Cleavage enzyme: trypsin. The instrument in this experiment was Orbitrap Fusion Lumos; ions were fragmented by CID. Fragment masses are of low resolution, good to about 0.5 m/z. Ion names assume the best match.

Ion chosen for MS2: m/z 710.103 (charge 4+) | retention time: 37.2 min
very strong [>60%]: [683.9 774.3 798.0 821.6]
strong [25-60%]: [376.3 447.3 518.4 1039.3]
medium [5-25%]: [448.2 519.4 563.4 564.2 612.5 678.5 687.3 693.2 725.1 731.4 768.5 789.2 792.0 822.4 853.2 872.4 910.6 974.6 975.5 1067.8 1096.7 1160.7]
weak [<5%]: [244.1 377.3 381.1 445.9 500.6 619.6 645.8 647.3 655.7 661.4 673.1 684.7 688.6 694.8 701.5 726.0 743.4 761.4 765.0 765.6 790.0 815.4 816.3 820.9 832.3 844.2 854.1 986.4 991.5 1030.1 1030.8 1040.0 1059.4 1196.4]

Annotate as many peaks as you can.
376.3: y1
447.3: y2
518.4: y3
647.3: y4
761.4: y6
563.4: b8^2+
725.1: b11^2+
789.2: b12^2+
853.2: b13^2+
910.6: b14^2+
1039.3: b16^2+
1067.8: b17^2+
1160.7: b19^2+
974.6: b15^2+ or y16-H2O^2+
377.3: y1 M+1
448.2: y2 M+1
519.4: y3 M+1

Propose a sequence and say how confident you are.
#1 [TMT6plex]-PGETEEPRPPEQQDQEGGEAAK[TMT6plex]	99%

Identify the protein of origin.
E3 ubiquitin-protein ligase ZFP91 (ZFP91, Q96JP5), residues 2 to 23.

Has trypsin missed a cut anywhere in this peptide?
None were missed.

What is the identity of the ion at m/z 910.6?
m/z 910.6 corresponds to b14^2+, i.e. the first 14 residues (PGETEEPRPPEQQD), charge 2+.

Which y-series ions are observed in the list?
y1, y2, y3, y4 and y6.